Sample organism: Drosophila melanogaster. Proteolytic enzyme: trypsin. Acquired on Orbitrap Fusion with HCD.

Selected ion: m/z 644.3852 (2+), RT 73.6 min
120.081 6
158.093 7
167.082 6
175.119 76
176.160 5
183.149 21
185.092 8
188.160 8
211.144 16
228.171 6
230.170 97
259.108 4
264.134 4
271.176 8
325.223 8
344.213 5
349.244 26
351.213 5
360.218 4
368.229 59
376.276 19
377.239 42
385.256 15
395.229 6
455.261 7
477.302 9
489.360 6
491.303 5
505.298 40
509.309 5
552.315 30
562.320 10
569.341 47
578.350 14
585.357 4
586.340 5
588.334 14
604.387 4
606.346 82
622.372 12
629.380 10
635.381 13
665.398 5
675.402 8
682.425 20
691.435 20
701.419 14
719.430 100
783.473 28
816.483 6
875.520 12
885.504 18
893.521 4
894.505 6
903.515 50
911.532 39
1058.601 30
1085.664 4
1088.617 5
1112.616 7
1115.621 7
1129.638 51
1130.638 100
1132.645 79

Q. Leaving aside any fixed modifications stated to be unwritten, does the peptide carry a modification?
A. Yes, the peptide carries a TMT 6/10/11-plex tag on the N-terminus.

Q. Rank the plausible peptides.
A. (tmt)-FQTLPSPIR [near certain, 99%]

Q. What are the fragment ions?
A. 719.430: b4, 230.170: intact tag, 606.346: b3, 175.119: y1, 368.229: y3-NH3, 903.515: b6, 569.341: y5, 377.239: b1, 505.298: b2, 911.532: y8, 552.315: y5-NH3, 783.473: y7, 349.244: a1, 183.149: internal LP-CO, 691.435: a4, 682.425: y6, 885.504: b6-H2O, 211.144: internal LP, 385.256: y3, 701.419: b4-H2O, 588.334: b3-H2O, 578.350: a3, 635.381: precursor-H2O++, 875.520: a6, 477.302: a2, 271.176: y2-NH3, 185.092: internal PS, 158.093: y1-NH3, 455.261: y4-NH3, 395.229: internal LPSP, 167.082: internal PS-H2O, 894.505: y8-NH3, 816.483: b5, 120.081: immonium F, 665.398: y6-NH3, 893.521: y8-H2O